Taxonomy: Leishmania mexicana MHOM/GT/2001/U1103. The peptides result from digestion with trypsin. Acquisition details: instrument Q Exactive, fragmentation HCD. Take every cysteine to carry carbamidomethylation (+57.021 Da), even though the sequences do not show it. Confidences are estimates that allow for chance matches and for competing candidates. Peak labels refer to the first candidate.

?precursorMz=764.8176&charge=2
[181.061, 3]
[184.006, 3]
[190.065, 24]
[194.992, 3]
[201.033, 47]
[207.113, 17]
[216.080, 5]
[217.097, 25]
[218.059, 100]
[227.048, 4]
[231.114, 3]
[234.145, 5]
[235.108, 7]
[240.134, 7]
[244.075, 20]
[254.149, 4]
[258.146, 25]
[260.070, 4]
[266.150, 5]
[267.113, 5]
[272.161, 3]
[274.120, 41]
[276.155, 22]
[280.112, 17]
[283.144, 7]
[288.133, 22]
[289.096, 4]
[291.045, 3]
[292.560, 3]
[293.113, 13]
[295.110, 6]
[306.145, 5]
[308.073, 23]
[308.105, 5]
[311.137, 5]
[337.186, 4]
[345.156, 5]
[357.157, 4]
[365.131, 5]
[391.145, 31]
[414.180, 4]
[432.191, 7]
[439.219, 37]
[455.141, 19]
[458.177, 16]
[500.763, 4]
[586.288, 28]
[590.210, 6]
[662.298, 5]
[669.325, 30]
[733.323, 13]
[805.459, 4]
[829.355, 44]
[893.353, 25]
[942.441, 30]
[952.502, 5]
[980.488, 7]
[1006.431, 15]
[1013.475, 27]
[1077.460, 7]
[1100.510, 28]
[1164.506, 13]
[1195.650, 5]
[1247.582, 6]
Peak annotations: y2 = 276.155, y3 = 439.219, y4 = 586.288, y5 = 733.323, y6 = 893.353, y7 = 1006.431, y9 = 1164.506, b2 = 218.059, b3 = 365.131, y2-H2O = 258.146, y5-CH4SO = 669.325, y6-CH4SO = 829.355, y7-CH4SO = 942.441, y8-CH4SO = 1013.475, y9-CH4SO = 1100.510, y10-CH4SO = 1247.582, a2 = 190.065, internal SAL-H2O = 254.149, internal SAL = 272.161, internal FSA-H2O = 288.133, internal FSA = 306.145, internal SALC = 432.191, internal CM[Oxidation]F = 455.141, internal M[Oxidation]FY = 458.177
Proposed sequence: GCFSALCM[Oxidation]FYEK [very high]
Chemical formula: C67H97N15O20S3
Calculated mass: 1527.6196 Da
Precursor error: +0.7 ppm
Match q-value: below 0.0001
From protein: Flagellar attachment zone protein 1 conserved domain-containing protein (LMXM_26_1960, E9AYH6)
Position in protein: 588-599
Measured neutral mass: 1527.621 Da
Order taken from the database: G1-C2, S4-A5, E11-K12